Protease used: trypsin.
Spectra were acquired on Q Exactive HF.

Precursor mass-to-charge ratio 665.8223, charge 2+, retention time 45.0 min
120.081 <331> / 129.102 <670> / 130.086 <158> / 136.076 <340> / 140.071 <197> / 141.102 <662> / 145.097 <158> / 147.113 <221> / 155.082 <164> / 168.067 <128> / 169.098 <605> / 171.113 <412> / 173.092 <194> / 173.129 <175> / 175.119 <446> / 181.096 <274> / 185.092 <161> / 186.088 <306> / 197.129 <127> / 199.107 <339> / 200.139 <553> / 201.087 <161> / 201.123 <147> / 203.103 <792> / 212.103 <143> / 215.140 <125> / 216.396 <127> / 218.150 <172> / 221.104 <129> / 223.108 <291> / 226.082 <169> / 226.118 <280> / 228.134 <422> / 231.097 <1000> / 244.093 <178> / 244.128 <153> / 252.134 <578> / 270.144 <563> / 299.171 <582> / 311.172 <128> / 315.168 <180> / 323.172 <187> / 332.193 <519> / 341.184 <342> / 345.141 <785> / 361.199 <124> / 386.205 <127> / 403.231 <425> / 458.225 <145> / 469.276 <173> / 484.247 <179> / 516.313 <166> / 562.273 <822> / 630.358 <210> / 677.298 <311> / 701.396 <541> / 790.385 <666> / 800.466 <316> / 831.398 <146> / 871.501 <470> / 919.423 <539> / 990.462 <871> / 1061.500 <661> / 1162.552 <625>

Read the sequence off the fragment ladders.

Precursor m/z = 665.8223, charge = 2+, neutral mass = 1329.630 Da.

From a start of water plus a proton (19.018), the y ions read from the C-terminal end:
y1 175.119: +156.101 = R
y2 361.199: +186.080 = W
y4 562.273: +201.074 = a gap that could be N + S
y5 677.298: +115.025 = D
y6 790.385: +113.087 = L/I
y7 919.423: +129.038 = E
y8 990.462: +71.039 = A
y9 1061.500: +71.038 = A
y10 1162.552: +101.052 = T
Spacing between the final y ion and MH+: 168.09 = a gap that could be A + P

b ladder from the N-terminus, baseline proton = 1.007:
b2 169.098: +168.091 = a gap that could be A + P
b3 270.144: +101.046 = T
b4 341.184: +71.040 = A

Sequence with mass gaps: [168.091 Da]TAAELD[201.074 Da]WR. L stands for leucine or isoleucine, which have the same mass.

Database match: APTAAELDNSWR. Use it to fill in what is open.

- AP: calculated 168.090, observed 168.091
- NS: calculated 201.075, observed 201.074
Whole peptide: calculated 1329.631 Da, measured 1329.630.

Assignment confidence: high, 99%
Peaks accounted for:
| m/z | ion |
|---|---|
| 141.102 | a2 |
| 169.098 | b2 |
| 175.119 | y1 |
| 226.118 | internal TAA-H2O |
| 244.128 | internal TAA |
| 252.134 | b3-H2O |
| 270.144 | b3 |
| 323.172 | b4-H2O |
| 341.184 | b4 |
| 361.199 | y2 |
| 562.273 | y4 |
| 677.298 | y5 |
| 790.385 | y6 |
| 919.423 | y7 |
| 990.462 | y8 |
| 1061.500 | y9 |
| 1162.552 | y10 |
Likely interfering peptide: TENLAVANLANAK [z=2] - y1 147.113, y2 218.150, b2 231.097, y3 332.193, b3 345.141, y4 403.231, b4 458.225, y5 516.313, y6 630.358, y7 701.396, y8 800.466, y9 871.501